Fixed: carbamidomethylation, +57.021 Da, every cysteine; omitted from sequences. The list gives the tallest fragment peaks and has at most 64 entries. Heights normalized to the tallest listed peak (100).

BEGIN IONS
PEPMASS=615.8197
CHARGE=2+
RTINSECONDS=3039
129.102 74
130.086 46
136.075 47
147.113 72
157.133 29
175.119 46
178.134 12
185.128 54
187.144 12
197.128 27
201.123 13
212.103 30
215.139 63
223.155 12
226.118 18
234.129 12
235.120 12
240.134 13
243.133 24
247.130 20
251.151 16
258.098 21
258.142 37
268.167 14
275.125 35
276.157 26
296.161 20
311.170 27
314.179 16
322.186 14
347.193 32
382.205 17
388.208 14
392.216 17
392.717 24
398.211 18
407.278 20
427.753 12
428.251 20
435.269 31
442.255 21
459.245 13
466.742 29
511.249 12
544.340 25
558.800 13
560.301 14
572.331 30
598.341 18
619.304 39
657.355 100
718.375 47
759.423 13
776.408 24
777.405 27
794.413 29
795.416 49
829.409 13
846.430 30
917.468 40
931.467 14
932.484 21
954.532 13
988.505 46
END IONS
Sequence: ELAAQVEESVR
P(correct): 99%
Precursor mass error: -0.3 ppm; Intensity explained: 21%; Backbone bonds with an ion: 6 of 10; Protein: ATP-dependent RNA helicase RhlE (rhlE1, Q1LR84); Residues: 93-103; Taxon: Cupriavidus metallidurans; Order not fixed by the main ion series: E1-L2, E7-V10
Assignments: 215.139 a2 | 718.375 y6 | 988.505 y9 | 175.119 y1 | 917.468 y8 | 619.304 y5 | 846.430 y7 | 243.133 b2 | 296.161 b3-H2O | 829.409 y7-NH3

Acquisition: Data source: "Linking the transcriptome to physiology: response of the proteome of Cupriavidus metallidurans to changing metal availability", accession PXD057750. organism=Cupriavidus metallidurans CH34. Cupriavidus metallidurans CH34 and its plasmid-free derivative AE104 were challenged with a toxic metal mix or starved of metals with EDTA and compared with untreated controls. Label-free bottom-up proteomics measured the proteome changes after 3 hours (1.5 cell duplications), in soluble and membrane fractions. Conditions of this sample: medium: Tris-buffered mineral salt medium with sodium gluconate. Proteolysis: trypsin. The peptide ions were fragmented by HCD; the mass spectrometer was Orbitrap Exploris 480.